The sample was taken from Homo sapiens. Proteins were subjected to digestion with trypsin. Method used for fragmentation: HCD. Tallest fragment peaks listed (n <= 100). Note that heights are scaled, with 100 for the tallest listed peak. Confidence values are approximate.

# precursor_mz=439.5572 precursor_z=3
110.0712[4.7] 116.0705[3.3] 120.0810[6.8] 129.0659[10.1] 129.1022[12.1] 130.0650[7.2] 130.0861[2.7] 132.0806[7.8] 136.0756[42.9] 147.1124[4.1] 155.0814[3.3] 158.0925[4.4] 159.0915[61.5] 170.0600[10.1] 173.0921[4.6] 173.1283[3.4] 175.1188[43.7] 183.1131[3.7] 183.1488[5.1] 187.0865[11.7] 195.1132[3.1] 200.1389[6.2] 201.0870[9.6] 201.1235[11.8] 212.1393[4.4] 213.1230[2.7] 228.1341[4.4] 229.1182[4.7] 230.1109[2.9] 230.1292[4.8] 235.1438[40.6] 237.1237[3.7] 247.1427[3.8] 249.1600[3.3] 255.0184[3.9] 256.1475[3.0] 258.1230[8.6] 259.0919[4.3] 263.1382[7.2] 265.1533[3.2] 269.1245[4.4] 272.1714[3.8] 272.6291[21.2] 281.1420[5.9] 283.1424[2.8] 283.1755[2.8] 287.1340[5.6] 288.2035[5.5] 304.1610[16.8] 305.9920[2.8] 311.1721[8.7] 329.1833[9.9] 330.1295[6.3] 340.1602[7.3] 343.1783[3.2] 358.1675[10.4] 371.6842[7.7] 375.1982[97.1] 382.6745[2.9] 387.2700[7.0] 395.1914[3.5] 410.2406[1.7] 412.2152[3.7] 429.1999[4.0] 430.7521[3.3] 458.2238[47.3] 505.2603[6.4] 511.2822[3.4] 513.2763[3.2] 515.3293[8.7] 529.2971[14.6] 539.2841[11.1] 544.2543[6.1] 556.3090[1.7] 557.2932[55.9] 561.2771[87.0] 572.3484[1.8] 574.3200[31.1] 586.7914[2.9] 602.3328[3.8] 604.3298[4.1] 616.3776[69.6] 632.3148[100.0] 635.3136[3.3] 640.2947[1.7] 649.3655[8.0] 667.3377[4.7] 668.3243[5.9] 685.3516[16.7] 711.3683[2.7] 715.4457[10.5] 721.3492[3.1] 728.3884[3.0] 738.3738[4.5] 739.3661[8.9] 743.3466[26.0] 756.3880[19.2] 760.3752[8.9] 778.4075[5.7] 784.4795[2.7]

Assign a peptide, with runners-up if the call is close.
KAEEVQAWAQ(deam)R
Confidence: 99%

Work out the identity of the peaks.
y5 632.31
y3 375.20
y4 561.28
W immonium 159.09
b5 557.29
b4 458.22
y1 175.12
y6-17 743.35
y4-17^2 272.63
b7 756.39
y2 304.16
b6 685.35
a5 529.30
int EV-28 201.12
b5-18 539.28
y3-17 358.17
b3 329.18
int AE 201.09
b7-17 739.37
y6 760.38
b3-18 311.17
int AW 258.12
int AEE 330.13
b2 200.14
y4-17 544.25
y4^2 281.14
b6-17 668.32
y2-17 287.13
int AW-28 230.13
b6-18 667.34
int EV 229.12
int AE-28 173.09
b7-18 738.37
y1-17 158.09
int VQ 228.13
int EE 259.09
int AEEV 429.20
b2-17 183.11
b6^2 343.18
a7 728.39

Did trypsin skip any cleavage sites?
1 found, after K1.

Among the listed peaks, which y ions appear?
y1, y2, y3, y4, y5 and y6.

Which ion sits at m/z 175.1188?
The ion observed at m/z 175.1188 is y1. It represents the last residue (R), charge 1+.

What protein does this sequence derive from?
Small ribosomal subunit protein mS26 (MRPS26, Q9BYN8), residues 142 to 152.